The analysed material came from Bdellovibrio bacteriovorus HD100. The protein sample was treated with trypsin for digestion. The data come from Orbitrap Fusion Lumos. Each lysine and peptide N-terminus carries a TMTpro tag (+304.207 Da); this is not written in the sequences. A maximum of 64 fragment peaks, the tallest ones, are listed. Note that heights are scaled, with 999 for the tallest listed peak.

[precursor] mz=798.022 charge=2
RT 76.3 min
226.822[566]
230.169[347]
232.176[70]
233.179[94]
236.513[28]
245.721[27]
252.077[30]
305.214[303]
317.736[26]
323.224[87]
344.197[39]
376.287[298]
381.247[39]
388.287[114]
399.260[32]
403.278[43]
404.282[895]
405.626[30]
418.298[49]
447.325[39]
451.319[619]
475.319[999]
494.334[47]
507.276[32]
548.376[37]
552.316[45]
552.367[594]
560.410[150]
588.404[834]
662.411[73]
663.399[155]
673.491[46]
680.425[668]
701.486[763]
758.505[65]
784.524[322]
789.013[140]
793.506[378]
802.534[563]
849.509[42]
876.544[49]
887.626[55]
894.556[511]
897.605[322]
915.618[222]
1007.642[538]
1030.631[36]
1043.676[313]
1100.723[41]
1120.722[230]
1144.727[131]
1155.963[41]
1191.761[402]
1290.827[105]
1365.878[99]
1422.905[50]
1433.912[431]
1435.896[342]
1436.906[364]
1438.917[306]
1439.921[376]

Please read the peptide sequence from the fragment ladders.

From precursor m/z 798.022 and charge 2+, the neutral mass comes to 1594.029 Da.

y fragments, read from the C-terminus, starting with one water and one proton (19.018):
y1 451.319: +432.301 = K(+304.21)
y2 552.367: +101.048 = T
y3 680.425: +128.058 = Q
y4 793.506: +113.081 = L/I
y5 894.556: +101.050 = T
y6 1007.642: +113.086 = L/I
y7 1120.722: +113.080 = L/I
y8 1191.761: +71.039 = A
From the end of the y ladder to the whole peptide (MH+): 403.28 = V with the terminal +304.21

Starting from a proton (1.007), the b series reads from the N-terminus:
b1 404.282: +403.275 = V with the terminal +304.21
b2 475.319: +71.037 = A
b3 588.404: +113.085 = L/I
b4 701.486: +113.082 = L/I
b5 802.534: +101.048 = T
b6 915.618: +113.084 = L/I
b7 1043.676: +128.058 = Q
b8 1144.727: +101.051 = T
The last b ion falls 432.30 short of MH+ minus water, which corresponds to K(+304.21)

The matched peptide is VAILTIQTK, calculated mass 1594.031 Da. Telling L from I takes more than these masses.

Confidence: 99%
Interpreted peaks: 305.214 (tag ion), 376.287 (a1), 399.260 (internal AILT), 404.282 (b1), 447.325 (a2), 451.319 (y1), 475.319 (b2), 552.367 (y2), 560.410 (a3), 588.404 (b3), 662.411 (y3-H2O), 663.399 (y3-NH3), 673.491 (a4), 680.425 (y3), 701.486 (b4), 784.524 (b5-H2O), 789.013 (precursor-H2O^2), 793.506 (y4), 802.534 (b5), 876.544 (y5-H2O), 887.626 (a6), 894.556 (y5), 897.605 (b6-H2O), 915.618 (b6), 1007.642 (y6), 1043.676 (b7), 1120.722 (y7), 1144.727 (b8), 1191.761 (y8)